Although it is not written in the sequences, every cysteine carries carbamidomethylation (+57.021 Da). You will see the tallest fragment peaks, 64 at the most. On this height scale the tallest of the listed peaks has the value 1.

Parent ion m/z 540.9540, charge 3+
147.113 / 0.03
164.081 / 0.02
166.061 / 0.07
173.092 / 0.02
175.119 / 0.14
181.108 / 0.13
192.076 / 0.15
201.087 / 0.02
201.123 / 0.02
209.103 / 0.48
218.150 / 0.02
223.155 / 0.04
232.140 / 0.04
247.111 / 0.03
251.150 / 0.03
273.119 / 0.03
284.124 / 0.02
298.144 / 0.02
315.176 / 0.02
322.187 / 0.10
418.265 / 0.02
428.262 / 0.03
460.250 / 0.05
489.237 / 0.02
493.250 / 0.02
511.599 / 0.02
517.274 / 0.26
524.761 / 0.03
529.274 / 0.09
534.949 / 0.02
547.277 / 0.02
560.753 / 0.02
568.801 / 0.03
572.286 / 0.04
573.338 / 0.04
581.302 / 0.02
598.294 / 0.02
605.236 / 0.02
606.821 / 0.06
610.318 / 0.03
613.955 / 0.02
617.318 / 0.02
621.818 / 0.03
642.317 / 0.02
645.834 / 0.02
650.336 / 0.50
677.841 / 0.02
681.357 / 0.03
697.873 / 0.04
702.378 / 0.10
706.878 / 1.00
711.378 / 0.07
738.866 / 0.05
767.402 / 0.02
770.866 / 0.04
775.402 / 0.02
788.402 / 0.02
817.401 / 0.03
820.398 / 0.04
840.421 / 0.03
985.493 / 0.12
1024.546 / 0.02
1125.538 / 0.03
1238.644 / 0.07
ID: AHLSARPADEIAVDR
Confidence: 99%
Molecular formula: C68H113N23O23 | Error: +1.4 ppm | From protein: Fascin (FSCN1, Q16658) | Location: 153-167
Identified fragments: 706.878 y_13^2+; 650.336 y_12^2+; 209.103 b_2; 517.274 y_14^3+; 175.119 y_1; 181.108 a_2; 985.493 y_9; 322.187 b_3; 702.378 y_6; 606.821 y_11^2+; 460.250 y_4; 697.873 y_13-H2O^2+; 223.155 HL-CO internal; 573.338 y_5; 251.150 HL internal; 817.401 y_7; 273.119 y_2-NH3; 524.761 b_10^2+; 428.262 LSAR internal; 315.176 SAR internal; 201.123 LS internal; 775.402 y_14^2+; 534.949 parent-H2O^3+; 493.250 y_9^2+; 284.124 PAD internal; 581.302 b_11^2+

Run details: Derived from Homo sapiens. Recorded for this sample: strain: NB4; material: cells; medium: RPMI-1640; method: label-free nanoLC-MS/MS, Q Exactive, Top10 HCD. Fragmentation: HCD.